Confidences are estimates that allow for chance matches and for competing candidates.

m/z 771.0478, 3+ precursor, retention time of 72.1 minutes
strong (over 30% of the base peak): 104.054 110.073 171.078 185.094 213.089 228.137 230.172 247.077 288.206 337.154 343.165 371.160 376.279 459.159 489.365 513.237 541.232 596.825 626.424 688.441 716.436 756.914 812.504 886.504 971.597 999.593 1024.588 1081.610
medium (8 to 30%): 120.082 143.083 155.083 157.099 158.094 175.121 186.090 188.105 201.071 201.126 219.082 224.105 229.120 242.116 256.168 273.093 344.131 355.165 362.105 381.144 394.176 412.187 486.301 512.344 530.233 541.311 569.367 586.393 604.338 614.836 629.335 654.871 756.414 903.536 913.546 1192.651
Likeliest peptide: MDINAPDMDVQGPDWHLK[TMT6plex] 90%
Formula: C98[13C]4H156N25[15N]O31S2; Theoretical neutral mass: 2310.0976 Da; Explained intensity: 41%; Bond coverage: 8 of 17; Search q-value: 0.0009; From protein: AHNAK nucleoprotein (Ahnak, E9Q616)
Matched peaks:
- y2, 489.365
- int PDMD, 459.159
- intact tag, 230.172
- y1, 376.279
- b2, 247.077
- y3, 626.424
- imm(H), 110.073
- y7, 1081.610
- y4, 812.504
- imm(M), 104.054
- y6, 1024.588
- y8-NH3(2+), 596.825
- int DIN, 343.165
- y8-NH3, 1192.651
- y7(2+), 541.311
- a2, 219.082
- int DMD, 362.105
- int PDM, 344.131
- y9(2+), 654.871

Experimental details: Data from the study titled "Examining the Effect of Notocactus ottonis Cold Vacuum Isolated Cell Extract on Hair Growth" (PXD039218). Skin proteins extracted, FASP trypsin digestion, TMT 10-plex labelling, basic pH reversed-phase stage-tip fractionation into 12 fractions, LC-MS/MS on Q Exactive. Conditions of this sample: organism: Mus musculus; material: skin; treatment: vehicle (propylene glycol, ethanol, water); time: 1 week; fraction: 4. Digestion enzyme: trypsin. Instrument = Q Exactive; fragmentation = HCD.